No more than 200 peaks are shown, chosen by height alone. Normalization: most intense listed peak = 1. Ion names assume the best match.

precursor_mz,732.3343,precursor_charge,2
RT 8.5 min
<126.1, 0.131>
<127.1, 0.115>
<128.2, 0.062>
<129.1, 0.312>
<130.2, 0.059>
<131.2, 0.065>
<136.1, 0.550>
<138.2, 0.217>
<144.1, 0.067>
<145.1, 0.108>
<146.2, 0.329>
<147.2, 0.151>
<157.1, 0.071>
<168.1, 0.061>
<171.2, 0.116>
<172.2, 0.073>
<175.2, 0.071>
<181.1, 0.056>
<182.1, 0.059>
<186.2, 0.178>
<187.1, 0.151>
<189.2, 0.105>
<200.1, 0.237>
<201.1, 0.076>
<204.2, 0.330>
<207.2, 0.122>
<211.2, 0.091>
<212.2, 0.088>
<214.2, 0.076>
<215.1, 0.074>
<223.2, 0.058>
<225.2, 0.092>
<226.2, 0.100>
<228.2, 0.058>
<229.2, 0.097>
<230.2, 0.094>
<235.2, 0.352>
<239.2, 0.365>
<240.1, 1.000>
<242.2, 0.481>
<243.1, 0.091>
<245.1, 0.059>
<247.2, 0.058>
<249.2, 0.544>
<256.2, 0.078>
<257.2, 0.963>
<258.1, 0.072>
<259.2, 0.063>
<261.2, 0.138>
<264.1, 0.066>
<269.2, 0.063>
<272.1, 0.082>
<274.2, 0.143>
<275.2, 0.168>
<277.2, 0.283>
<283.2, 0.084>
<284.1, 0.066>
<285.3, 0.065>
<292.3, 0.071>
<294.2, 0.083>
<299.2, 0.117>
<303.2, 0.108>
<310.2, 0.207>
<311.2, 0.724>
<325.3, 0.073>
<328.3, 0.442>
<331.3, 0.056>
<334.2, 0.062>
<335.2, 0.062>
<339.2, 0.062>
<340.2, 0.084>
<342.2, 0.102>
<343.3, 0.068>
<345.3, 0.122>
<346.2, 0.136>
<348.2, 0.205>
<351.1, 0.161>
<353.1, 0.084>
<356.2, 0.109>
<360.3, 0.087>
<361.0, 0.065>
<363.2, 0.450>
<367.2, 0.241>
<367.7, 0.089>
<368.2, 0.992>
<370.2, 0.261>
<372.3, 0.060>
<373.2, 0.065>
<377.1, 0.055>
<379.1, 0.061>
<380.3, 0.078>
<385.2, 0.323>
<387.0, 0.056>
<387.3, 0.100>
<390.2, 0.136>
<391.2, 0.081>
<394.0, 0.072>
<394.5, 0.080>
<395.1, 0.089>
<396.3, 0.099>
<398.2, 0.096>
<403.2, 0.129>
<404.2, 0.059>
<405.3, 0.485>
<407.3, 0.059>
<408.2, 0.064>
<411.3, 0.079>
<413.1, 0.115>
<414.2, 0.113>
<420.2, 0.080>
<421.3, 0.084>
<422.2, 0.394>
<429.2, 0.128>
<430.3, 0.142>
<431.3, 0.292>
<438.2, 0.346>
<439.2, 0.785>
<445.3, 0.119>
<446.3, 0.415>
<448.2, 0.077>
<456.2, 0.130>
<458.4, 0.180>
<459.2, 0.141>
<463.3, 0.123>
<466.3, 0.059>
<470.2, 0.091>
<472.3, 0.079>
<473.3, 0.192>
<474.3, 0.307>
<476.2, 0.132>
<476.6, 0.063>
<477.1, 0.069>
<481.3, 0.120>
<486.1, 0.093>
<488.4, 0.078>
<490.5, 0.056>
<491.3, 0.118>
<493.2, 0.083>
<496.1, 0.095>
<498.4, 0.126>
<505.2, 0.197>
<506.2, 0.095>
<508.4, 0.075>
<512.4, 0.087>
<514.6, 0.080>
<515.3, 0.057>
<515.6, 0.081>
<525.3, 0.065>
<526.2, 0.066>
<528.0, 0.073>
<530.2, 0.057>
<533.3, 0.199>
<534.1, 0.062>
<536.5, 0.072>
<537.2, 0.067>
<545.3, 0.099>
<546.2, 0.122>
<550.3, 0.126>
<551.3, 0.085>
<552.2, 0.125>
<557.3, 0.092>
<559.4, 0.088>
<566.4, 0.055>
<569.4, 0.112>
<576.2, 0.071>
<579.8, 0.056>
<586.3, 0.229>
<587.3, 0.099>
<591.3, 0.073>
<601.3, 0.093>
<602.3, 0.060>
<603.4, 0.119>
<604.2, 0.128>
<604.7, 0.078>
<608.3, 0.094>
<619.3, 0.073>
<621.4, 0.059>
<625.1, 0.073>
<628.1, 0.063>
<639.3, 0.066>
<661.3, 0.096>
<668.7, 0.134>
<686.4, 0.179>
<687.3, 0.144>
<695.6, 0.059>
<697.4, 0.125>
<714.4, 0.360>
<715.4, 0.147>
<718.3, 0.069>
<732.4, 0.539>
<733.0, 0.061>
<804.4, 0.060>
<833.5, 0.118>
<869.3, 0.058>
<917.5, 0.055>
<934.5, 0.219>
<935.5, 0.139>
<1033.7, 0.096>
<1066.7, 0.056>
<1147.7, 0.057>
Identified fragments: 261.2 -> y2 | 390.2 -> y3 | 505.2 -> y4 | 604.2 -> y5 | 833.5 -> y7 | 934.5 -> y8 | 1033.7 -> y9 | 1147.7 -> y10 | 189.2 -> b2 | 431.3 -> b4 | 530.2 -> b5 | 129.1 -> y1-H2O | 299.2 -> b3-H2O | 413.1 -> b4-H2O | 403.2 -> a4 | 935.5 -> y8 13C
Top hit: STQNVTDNVDENK
Reliability: 90%
Lower-ranked matches: n/a
Modifications: none; Chemical formula: C57H94N18O27; Matched intensity: 8%; Protein: RNA-binding protein 28 (LOC552112, A0A7M7GUB3); Position in protein: 28-40

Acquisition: Origin (species): Apis mellifera. Sample details: material: hemocytes; extract: cell-surface tryptic shaving peptides. Cleavage enzyme: trypsin. Spectra were recorded on Orbitrap Exploris 240 using HCD fragmentation. MS2 resolution: low (0.5 m/z tolerance).